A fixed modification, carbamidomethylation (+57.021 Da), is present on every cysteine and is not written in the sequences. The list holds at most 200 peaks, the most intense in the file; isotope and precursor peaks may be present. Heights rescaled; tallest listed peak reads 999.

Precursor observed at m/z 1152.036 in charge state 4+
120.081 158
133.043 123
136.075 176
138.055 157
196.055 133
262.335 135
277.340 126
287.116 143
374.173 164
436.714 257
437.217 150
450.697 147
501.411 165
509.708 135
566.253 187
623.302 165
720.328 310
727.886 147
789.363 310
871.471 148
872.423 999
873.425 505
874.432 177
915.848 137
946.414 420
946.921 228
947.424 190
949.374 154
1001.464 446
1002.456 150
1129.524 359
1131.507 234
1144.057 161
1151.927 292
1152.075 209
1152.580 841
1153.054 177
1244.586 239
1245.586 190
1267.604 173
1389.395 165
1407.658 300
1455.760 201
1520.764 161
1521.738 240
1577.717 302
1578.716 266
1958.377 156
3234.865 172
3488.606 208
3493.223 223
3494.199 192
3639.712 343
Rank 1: RPSYTN(deam)GPQEIYIQQGNGIFGMIFPGCPSTYQEPQESQQR isolated at M+1
Estimated probability: 0.85
Next best: RPSYTN(deam)GPQEIYIQQGN(deam)GIFGMIFPGCPSTYQEPQESQQR - 0.05
PTMs: deamidation on N6 | Elemental formula: C201H299N55O66S2 | Calculated mass: 4603.1173 Da | Explained intensity: 52% | Cleavages seen: 9 of 39 | Species: Glycine max
Peak annotations (top candidate): imm. F 120.081, imm. C(cam) 133.043, imm. Y 136.075, y7(2+) 436.714, y7(2+) isotope 437.217, b10(2+) 566.253, b6 720.328, y13(2+) 789.363, y7 872.423, y7 isotope 873.425, y7 2nd isotope 874.432, y16(2+) 946.414, y16(2+) isotope 946.921, y16(2+) 2nd isotope 947.424, y8 1001.464, y9 1129.524, b10 1131.507, b11 1244.586, b11 isotope 1245.586, b12 1407.658, y13 1577.717, y13 isotope 1578.716

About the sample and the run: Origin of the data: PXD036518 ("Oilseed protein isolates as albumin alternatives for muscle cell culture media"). Conditions of this sample: organism: Glycine max; material: soybean protein isolate; extract: alkaline extraction, acid precipitation, soluble at pH 7.2, ultrafiltration 3 kDa. Digest: trypsin. Setup: Orbitrap Exploris 480, HCD.